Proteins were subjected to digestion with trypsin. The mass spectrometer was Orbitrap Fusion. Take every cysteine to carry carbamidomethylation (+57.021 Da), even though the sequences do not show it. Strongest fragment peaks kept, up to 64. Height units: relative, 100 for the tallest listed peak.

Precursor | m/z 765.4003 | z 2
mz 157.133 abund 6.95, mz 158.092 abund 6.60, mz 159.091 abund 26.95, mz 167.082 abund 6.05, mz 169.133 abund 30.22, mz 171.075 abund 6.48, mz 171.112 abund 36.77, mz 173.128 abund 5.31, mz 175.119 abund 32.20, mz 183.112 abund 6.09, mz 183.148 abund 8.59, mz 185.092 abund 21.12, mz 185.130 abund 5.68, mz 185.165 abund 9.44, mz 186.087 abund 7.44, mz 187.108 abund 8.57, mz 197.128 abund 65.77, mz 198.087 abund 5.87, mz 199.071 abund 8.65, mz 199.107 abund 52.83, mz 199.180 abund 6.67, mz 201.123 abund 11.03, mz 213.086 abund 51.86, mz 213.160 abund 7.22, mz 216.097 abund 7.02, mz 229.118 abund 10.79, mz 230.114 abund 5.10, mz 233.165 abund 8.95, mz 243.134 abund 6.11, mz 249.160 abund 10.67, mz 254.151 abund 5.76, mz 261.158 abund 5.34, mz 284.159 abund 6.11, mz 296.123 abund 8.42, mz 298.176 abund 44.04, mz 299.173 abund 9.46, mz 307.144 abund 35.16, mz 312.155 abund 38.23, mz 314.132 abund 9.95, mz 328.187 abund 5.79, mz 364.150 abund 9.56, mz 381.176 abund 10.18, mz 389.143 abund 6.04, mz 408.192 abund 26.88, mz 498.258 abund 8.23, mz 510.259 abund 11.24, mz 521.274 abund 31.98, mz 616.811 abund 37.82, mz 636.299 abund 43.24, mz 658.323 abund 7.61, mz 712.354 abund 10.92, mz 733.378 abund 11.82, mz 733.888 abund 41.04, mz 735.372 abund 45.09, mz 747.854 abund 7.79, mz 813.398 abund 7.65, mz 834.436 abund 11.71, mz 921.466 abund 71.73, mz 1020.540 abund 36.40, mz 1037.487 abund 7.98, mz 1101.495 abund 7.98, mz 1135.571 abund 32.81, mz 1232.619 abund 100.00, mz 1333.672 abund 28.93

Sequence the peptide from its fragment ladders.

A precursor at m/z 765.4003 with charge 2+ means a neutral mass of 1528.786 Da.

y ladder, read from the C-terminal end, beginning with water plus a proton (19.018):
y2 307.144: +288.126 = a gap (could be C(+57.02) + K, in either order)
y3 408.192: +101.048 = T
y4 521.274: +113.082 = L/I
y5 636.299: +115.025 = D
y6 735.372: +99.073 = V
y7 834.436: +99.064 = V
y8 921.466: +87.030 = S
y9 1020.540: +99.074 = V
y10 1135.571: +115.031 = D
y11 1232.619: +97.048 = P
y12 1333.672: +101.053 = T
From the last y ion to the intact peptide (MH+): 196.12 = a gap (could be P + V, in either order)

b ions, from the N-terminus, starting at a proton (1.007):
b2 197.128: +196.121 = a gap (could be P + V, in either order)
b3 298.176: +101.048 = T
b5 510.259: +212.083 = a gap (could be D + P, in either order)

From these steps alone: {196.121}TPDVSVVDLT{288.126}. Any L could be I.

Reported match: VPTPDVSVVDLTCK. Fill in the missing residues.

196.121 = VP (calculated 196.121)
288.126 = C[+57.0215]K (calculated 288.126)
Calculated mass 1528.781 Da; observed 1528.786 Da.

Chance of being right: 0.99
Annotated peaks:
ion	m/z
y(2)	307.14
y(3)	408.19
y(4)	521.27
y(5)	636.30
y(6)	735.37
y(7)	834.44
y(8)	921.47
y(9)	1020.54
y(10)	1135.57
y(11)	1232.62
y(11)(2+)	616.81
y(12)	1333.67
b(2)	197.13
b(3)	298.18
b(5)	510.26
y(12)-18(2+)	658.32
a(2)	169.13
internal PT-28	171.11
internal PD-28	185.09
internal VS	187.11
internal PT	199.11
internal DL-28	201.12
internal PD	213.09
internal DL	229.12
internal TPD-18	296.12
internal PDV	312.16
internal TPD	314.13
internal VDL	328.19
internal PDVSV	498.26